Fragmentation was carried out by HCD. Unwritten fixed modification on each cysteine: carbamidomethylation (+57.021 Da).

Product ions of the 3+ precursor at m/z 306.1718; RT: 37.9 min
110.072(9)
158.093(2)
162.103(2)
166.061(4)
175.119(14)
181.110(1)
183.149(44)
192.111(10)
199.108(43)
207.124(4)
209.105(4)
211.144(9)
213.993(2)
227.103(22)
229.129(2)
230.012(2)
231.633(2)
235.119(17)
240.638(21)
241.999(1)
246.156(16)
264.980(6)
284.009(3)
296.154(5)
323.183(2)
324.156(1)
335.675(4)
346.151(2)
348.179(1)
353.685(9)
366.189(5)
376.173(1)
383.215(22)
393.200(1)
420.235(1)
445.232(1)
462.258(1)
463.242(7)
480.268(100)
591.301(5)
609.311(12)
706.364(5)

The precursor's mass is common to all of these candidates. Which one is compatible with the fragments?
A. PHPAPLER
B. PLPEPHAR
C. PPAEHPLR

B fits best. Per candidate, the matched b and y ions number 2 for A, 10 for B and 1 for C.

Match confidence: 99%
Labelled peaks: [(110.072, "imm(H)"), (158.093, "y1-NH3"), (175.119, "y1"), (181.110, "int(HA-CO)"), (183.149, "a2"), (192.111, "y3++"), (199.108, "int(PE-CO)"), (207.124, "int(PH-CO)"), (209.105, "int(HA)"), (211.144, "b2"), (227.103, "int(PE)"), (229.129, "y2-NH3"), (235.119, "int(PH)"), (240.638, "y4++"), (246.156, "y2"), (296.154, "y5-H2O++"), (324.156, "int(PEP)"), (353.685, "y6++"), (366.189, "y3-NH3"), (383.215, "y3"), (462.258, "y4-H2O"), (463.242, "y4-NH3"), (480.268, "y4"), (591.301, "y5-H2O"), (609.311, "y5"), (706.364, "y6")]